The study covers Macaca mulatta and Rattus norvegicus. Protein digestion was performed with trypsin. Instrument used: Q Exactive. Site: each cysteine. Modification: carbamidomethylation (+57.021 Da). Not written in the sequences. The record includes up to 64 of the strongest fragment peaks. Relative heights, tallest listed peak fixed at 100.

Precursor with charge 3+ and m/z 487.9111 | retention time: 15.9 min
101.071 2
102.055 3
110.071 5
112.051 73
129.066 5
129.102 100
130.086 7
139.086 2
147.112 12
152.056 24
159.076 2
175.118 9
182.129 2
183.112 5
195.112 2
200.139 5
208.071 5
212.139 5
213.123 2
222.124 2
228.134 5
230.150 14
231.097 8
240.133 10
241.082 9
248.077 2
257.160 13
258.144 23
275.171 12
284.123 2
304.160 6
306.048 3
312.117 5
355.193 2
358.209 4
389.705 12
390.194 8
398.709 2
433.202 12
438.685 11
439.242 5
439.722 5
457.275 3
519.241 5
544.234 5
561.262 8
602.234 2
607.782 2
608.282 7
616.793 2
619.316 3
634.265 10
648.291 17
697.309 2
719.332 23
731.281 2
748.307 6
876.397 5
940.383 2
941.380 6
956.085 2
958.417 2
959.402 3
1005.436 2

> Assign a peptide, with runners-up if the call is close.
TKQVEKNDEDQK - 0.99

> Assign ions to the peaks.
147.112	y1
275.171	y2
390.194	y3
519.241	y4
634.265	y5
748.307	y6
876.397	y7
1005.436	y8
616.793	y10²⁺
230.150	b2
358.209	b3
457.275	b4
129.102	y1-H2O
130.086	y1-NH3
257.160	y2-H2O
258.144	y2-NH3
731.281	y6-NH3
607.782	y10-H2O²⁺
608.282	y10-NH3²⁺
212.139	b2-H2O
213.123	b2-NH3
101.071	imm. Q
102.055	imm. E